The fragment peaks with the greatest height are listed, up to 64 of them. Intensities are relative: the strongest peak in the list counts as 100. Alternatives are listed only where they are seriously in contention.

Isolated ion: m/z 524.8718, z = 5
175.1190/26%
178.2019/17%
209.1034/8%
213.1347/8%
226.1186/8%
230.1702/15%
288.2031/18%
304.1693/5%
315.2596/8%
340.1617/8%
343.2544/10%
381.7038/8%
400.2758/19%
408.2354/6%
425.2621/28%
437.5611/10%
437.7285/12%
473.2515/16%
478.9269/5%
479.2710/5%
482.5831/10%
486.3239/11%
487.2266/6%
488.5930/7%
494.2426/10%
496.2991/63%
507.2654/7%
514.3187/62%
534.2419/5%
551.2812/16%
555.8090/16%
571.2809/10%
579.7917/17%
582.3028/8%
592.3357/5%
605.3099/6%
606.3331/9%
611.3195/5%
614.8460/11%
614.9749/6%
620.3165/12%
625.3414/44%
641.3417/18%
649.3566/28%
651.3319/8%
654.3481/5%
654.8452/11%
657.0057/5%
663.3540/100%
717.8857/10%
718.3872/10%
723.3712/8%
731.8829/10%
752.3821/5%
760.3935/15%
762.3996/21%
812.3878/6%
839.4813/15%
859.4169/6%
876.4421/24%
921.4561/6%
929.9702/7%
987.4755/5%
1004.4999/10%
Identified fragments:
175.12 y1
288.20 y2
425.26 y3
213.13 y3++
496.30 y4
625.34 y5
762.40 y6
381.70 y6++
876.44 y7
1004.50 y8
551.28 y9++
579.79 y10++
343.25 b1
400.28 b2
514.32 b3
839.48 b6
555.81 b8++
606.33 b9++
663.35 b10++
731.88 b11++
760.39 b12++
507.27 b12+++
582.30 b14+++
929.97 b15++
620.32 b15+++
408.24 y3-NH3
479.27 y4-NH3
304.17 y5-H2O++
859.42 y7-NH3
987.48 y8-NH3
494.24 y8-NH3++
571.28 y10-NH3++
654.35 b10-H2O++
654.85 b10-NH3++
723.37 b11-NH3++
921.46 b15-NH3++
315.26 a1
486.32 a3
209.10 internal-AH
226.12 internal-PQ
340.16 internal-PQN
487.23 internal-RDTN
230.17 cleaved tag
Proposed sequence: [+229.1629]-IGNPLDRDTNHGPQNHEAHLR
Match confidence: high
PTMs: a TMT 6/10/11-plex tag on the N-terminus; Chemical formula: C107[13C]4H175N38[15N]O35; Error: +0.3 ppm; Share of listed intensity explained: 78%; Cleavages seen: 17 of 20; From protein: Cytosolic 10-formyltetrahydrofolate dehydrogenase (Aldh1l1, Q8R0Y6); Position in protein: 736-756; Protein's organism: Mus musculus; Neutral mass: 2619.323 Da

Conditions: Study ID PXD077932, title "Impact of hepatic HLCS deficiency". The sample under study is from Mus musculus. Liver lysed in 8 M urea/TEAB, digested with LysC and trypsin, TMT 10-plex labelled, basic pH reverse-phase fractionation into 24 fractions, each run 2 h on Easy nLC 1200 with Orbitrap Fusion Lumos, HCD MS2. Sample details: run type: fraction series; material: liver; genotype: Hlcs floxed; time: 24 h fasted; tmt mix: eGFP-injected control and iCre-injected Hlcs liver knockout; fraction: 14. Proteolytic enzyme: trypsin. Measured on Orbitrap Fusion Lumos (HCD).